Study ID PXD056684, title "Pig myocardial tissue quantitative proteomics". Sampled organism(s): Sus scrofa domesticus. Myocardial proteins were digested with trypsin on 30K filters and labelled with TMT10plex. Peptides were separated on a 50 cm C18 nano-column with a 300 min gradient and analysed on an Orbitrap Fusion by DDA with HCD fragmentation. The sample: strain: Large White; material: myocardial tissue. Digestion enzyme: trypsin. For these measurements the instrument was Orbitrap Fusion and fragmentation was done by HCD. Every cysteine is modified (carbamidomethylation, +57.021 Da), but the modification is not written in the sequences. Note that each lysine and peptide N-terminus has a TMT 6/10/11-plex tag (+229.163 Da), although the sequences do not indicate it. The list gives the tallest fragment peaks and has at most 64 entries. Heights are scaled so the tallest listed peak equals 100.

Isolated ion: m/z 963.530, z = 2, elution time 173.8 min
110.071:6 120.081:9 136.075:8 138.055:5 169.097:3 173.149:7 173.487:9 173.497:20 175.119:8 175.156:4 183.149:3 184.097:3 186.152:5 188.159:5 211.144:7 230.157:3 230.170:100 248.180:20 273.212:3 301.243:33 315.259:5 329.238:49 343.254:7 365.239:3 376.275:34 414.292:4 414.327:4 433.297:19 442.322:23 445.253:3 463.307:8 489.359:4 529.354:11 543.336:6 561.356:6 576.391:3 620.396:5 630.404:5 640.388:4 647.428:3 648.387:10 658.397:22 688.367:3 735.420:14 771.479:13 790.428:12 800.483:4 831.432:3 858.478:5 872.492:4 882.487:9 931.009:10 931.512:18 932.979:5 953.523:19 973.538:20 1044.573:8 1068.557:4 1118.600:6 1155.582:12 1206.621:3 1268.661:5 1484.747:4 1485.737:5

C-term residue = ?
Lysine, K.

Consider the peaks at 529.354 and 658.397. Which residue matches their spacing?
A difference of 129.043 is observed; it matches glutamate (E), residue mass 129.043.

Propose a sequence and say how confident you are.
VISELSDAFSSQGK (99%)

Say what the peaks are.
| m/z | ion |
|---|---|
| 120.081 | Imm-F |
| 230.170 | intact tag |
| 301.243 | a(1) |
| 329.238 | b(1) |
| 376.275 | y(1) |
| 414.327 | a(2) |
| 433.297 | y(2) |
| 442.322 | b(2) |
| 529.354 | b(3) |
| 561.356 | y(3) |
| 630.404 | a(4) |
| 640.388 | b(4)-H2O |
| 648.387 | y(4) |
| 658.397 | b(4) |
| 735.420 | y(5) |
| 771.479 | b(5) |
| 882.487 | y(6) |
| 953.523 | y(7) |
| 973.538 | b(7) |
| 1044.573 | b(8) |
| 1068.557 | y(8) |
| 1155.582 | y(9) |
| 1268.661 | y(10) |
| 1484.747 | y(12) |

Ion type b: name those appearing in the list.
b1, b2, b3, b4, b5, b7 and b8.